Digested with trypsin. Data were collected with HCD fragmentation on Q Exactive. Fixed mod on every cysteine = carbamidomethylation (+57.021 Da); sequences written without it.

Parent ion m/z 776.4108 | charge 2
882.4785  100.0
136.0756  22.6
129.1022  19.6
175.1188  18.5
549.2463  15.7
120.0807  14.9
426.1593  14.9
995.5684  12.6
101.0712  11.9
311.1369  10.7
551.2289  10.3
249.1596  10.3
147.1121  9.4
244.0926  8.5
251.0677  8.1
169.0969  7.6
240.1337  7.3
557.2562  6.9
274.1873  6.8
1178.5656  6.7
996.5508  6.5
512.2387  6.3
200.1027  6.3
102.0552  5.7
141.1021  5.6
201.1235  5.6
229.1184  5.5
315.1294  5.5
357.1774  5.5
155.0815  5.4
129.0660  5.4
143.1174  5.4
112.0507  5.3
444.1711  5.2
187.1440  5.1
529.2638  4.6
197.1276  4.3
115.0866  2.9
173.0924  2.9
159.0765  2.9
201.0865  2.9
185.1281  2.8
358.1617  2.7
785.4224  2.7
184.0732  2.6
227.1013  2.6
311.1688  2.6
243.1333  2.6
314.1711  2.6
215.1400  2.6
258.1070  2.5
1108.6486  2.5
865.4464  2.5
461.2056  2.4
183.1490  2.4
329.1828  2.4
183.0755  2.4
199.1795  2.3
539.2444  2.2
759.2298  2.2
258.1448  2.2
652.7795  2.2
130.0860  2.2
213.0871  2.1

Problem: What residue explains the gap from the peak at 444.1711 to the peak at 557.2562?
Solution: The distance between the peaks is 113.0851, which fits the residue mass of leucine or isoleucine (L/I), 113.0841.

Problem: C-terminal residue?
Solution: That is arginine (R).

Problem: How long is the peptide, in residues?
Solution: Its length is 15 residues.

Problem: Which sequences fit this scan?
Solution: EAQDLLPGGVNSPVR, very high

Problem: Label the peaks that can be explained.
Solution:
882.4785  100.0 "y9"
136.0756  22.6 "none"
129.1022  19.6 "none"
175.1188  18.5 "y1"
549.2463  15.7 "none"
120.0807  14.9 "none"
426.1593  14.9 "b4-H2O"
995.5684  12.6 "y10"
101.0712  11.9 "Q immonium"
311.1369  10.7 "b3-H2O"
551.2289  10.3 "none"
249.1596  10.3 "none"
147.1121  9.4 "none"
244.0926  8.5 "internal-QD"
251.0677  8.1 "none"
169.0969  7.6 "none"
240.1337  7.3 "none"
557.2562  6.9 "b5"
274.1873  6.8 "y2"
1178.5656  6.7 "none"
996.5508  6.5 "none"
512.2387  6.3 "none"
200.1027  6.3 "internal-AQ"
102.0552  5.7 "a1"
141.1021  5.6 "none"
201.1235  5.6 "internal-DL-CO"
229.1184  5.5 "internal-DL"
315.1294  5.5 "internal-AQD"
357.1774  5.5 "internal-QDL"
155.0815  5.4 "internal-PG"
129.0660  5.4 "none"
143.1174  5.4 "none"
112.0507  5.3 "none"
444.1711  5.2 "b4"
187.1440  5.1 "none"
529.2638  4.6 "a5"
197.1276  4.3 "internal-PV"
115.0866  2.9 "none"
173.0924  2.9 "a2"
159.0765  2.9 "none"
201.0865  2.9 "b2"
185.1281  2.8 "none"
358.1617  2.7 "none"
785.4224  2.7 "y8"
184.0732  2.6 "none"
227.1013  2.6 "none"
311.1688  2.6 "internal-PGGV"
243.1333  2.6 "none"
314.1711  2.6 "none"
215.1400  2.6 "none"
258.1070  2.5 "none"
1108.6486  2.5 "y11"
865.4464  2.5 "y9-NH3"
461.2056  2.4 "none"
183.1490  2.4 "none"
329.1828  2.4 "none"
183.0755  2.4 "b2-H2O"
199.1795  2.3 "none"
539.2444  2.2 "b5-H2O"
759.2298  2.2 "none"
258.1448  2.2 "none"
652.7795  2.2 "none"
130.0860  2.2 "none"
213.0871  2.1 "none"

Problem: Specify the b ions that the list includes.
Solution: b2, b4 and b5.

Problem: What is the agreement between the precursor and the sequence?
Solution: Theoretical m/z 776.4099; mass error +1.1 ppm.